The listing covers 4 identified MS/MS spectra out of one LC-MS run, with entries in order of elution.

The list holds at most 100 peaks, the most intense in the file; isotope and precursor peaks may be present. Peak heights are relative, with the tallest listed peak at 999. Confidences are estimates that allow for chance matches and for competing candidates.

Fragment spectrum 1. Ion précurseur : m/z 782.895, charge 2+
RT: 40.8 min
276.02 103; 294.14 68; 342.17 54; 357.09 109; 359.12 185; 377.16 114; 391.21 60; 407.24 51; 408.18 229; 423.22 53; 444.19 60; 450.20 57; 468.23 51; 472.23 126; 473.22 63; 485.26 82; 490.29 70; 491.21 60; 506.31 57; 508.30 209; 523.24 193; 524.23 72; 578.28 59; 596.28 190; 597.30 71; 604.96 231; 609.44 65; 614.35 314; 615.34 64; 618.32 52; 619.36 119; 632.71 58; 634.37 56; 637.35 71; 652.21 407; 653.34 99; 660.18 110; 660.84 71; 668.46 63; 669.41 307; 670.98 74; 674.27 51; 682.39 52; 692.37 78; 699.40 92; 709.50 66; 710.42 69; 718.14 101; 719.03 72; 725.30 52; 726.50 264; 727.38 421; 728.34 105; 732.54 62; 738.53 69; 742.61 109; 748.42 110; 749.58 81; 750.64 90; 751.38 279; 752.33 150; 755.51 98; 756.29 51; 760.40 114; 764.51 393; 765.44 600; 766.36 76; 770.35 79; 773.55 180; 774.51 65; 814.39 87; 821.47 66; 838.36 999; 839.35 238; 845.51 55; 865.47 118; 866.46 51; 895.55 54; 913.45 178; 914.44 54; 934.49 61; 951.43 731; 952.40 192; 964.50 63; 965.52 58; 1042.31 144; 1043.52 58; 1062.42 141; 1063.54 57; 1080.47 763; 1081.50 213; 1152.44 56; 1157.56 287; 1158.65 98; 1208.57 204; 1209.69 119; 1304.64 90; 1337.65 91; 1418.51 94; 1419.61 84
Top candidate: LNEKEISVEDFNK 0.99
Explained peaks: b3 357.09, y3-17 391.21, y3 408.18, b4-17 468.23, b4 485.26, y4 523.24, y4 iso1 524.23, b5-18 596.28, y10^2+ 604.96, b5 614.35, b5 iso1 615.34, y5 652.21, y5 iso1 653.34, y11^2+ 669.41, a6 699.40, b6-18 709.50, b6-17 710.42, y12^2+ 726.50, b6 727.38, b6 iso1 728.34, y6 751.38, y6 iso1 752.33, b7 814.39, y7 838.36, y7 iso1 839.35, b8-18 895.55, b8 913.45, b8 iso1 914.44, y8-17 934.49, y8 951.43, y8 iso1 952.40, y9 1080.47, y9 iso1 1081.50, b10 1157.56, b10 iso1 1158.65, y10 1208.57, y10 iso1 1209.69, b11 1304.64, y11 1337.65, b12 1418.51, b12 iso1 1419.61

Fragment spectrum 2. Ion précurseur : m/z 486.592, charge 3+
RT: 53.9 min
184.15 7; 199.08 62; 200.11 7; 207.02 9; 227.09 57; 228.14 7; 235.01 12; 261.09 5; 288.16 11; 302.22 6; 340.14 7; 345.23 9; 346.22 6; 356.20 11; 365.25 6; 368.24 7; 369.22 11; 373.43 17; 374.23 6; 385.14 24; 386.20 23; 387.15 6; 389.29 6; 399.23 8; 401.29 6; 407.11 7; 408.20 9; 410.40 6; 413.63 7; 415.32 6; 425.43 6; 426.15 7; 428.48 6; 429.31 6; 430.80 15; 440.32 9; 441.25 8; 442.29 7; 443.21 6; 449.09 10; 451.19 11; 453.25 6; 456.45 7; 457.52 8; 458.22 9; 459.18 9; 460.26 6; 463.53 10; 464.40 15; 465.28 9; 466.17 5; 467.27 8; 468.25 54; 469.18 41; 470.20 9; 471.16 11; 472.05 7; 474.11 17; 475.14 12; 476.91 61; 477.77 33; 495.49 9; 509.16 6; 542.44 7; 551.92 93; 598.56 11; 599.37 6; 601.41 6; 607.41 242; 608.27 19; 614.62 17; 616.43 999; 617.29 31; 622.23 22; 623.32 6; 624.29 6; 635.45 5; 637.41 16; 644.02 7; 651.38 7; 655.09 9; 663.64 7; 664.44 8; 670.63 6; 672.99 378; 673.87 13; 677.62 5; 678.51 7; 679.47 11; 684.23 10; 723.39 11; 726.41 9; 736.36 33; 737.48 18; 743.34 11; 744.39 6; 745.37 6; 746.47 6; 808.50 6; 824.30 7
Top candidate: ILELEHDSLFNK 0.99
Explained peaks: a2 199.08, b2 227.09, y9^2+ 551.92, y10-18^2+ 607.41, y10^2+ 616.43, y11^2+ 672.99

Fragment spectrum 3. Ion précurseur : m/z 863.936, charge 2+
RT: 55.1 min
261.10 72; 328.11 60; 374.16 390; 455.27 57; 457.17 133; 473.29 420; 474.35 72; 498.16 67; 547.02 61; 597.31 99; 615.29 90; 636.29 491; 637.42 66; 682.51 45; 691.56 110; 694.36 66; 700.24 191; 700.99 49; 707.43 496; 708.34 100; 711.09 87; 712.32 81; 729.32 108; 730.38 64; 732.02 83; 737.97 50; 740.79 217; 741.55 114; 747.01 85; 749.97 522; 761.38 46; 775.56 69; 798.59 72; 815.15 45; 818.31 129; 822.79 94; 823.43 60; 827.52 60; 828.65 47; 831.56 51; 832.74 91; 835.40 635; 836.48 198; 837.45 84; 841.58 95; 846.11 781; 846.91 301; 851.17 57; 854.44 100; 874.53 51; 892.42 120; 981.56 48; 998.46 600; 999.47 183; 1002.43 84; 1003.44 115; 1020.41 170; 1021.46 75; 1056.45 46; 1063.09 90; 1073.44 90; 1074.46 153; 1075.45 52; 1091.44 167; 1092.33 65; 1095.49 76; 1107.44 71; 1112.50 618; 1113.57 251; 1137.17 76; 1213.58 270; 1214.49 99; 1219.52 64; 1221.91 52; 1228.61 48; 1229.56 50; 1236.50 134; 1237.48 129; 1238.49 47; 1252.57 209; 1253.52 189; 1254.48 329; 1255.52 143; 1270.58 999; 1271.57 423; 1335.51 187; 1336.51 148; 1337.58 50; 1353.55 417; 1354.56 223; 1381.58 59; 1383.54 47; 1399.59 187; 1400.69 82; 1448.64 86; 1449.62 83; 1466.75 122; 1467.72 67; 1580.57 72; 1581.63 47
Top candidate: LDVEGTNYQAYVLNK 0.99
Explained peaks: y2 261.10, b3 328.11, y3 374.16, y4-18 455.27, b4 457.17, y4 473.29, y4 iso1 474.35, b6-18 597.31, b6 615.29, y5 636.29, y5 iso1 637.42, y12^2+ 700.24, y6 707.43, y6 iso1 708.34, b7 729.32, b7 iso1 730.38, y13^2+ 749.97, y7 835.40, y7 iso1 836.48, b8 892.42, y8 998.46, y8 iso1 999.47, b9-18 1002.43, b9-17 1003.44, b9 1020.41, b9 iso1 1021.46, b10-18 1073.44, b10-17 1074.46, b10-17 iso1 1075.45, b10 1091.44, b10 iso1 1092.33, y9-17 1095.49, y9 1112.50, y9 iso1 1113.57, y10 1213.58, y10 iso1 1214.49, b11-18 1236.50, y11-18 1252.57, b11 1254.48, b11 iso1 1255.52, y11 1270.58, y11 iso1 1271.57, b12-18 1335.51, b12 1353.55, b12 iso1 1354.56, y12-18 1381.58, y12 1399.59, y12 iso1 1400.69, b13-18 1448.64, b13 1466.75, b13 iso1 1467.72, b14 1580.57, b14 iso1 1581.63

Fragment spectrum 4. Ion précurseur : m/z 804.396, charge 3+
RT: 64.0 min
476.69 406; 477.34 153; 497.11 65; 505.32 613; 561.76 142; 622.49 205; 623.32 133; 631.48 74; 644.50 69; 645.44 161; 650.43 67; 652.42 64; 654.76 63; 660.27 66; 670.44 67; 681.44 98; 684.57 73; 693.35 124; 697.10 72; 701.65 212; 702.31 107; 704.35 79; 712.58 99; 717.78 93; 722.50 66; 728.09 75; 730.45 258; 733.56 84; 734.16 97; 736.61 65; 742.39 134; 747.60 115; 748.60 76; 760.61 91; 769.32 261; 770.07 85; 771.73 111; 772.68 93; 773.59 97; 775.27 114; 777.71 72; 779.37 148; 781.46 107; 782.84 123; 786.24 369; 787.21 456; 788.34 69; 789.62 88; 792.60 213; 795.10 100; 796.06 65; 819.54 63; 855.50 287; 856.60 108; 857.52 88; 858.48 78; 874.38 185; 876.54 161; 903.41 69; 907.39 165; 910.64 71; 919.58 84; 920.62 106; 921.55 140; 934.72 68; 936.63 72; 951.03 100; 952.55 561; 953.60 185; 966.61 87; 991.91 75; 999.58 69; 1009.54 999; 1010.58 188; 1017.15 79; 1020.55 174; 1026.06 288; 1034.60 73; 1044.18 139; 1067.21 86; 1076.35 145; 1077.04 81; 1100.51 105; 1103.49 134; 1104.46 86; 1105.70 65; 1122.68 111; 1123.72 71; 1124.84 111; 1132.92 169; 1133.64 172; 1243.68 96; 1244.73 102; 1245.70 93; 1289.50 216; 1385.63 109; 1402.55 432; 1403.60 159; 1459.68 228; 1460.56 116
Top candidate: NFVNGQDVNDWIGPPNNNGVIK 0.99
Explained peaks: y9^2+ 476.69, y10^2+ 505.32, y11^2+ 561.76, y6 644.50, b11^2+ 645.44, y12^2+ 654.76, b6 660.27, b12^2+ 702.31, y13^2+ 712.58, b13^2+ 730.45, y14^2+ 769.32, b7 775.27, y8 855.50, y8 iso1 856.60, b8 874.38, y16^2+ 876.54, y9 952.55, y9 iso1 953.60, y10 1009.54, y10 iso1 1010.58, y19-18^2+ 1017.15, y19^2+ 1026.06, b10 1103.49, b10 iso1 1104.46, y11 1122.68, y11 iso1 1123.72, b11 1289.50, b12 1402.55, b12 iso1 1403.60, b13 1459.68, b13 iso1 1460.56

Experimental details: Proteolysis was carried out with trypsin. Data were collected with CID fragmentation on LTQ Orbitrap Velos. Fragment tolerance: 0.5 m/z.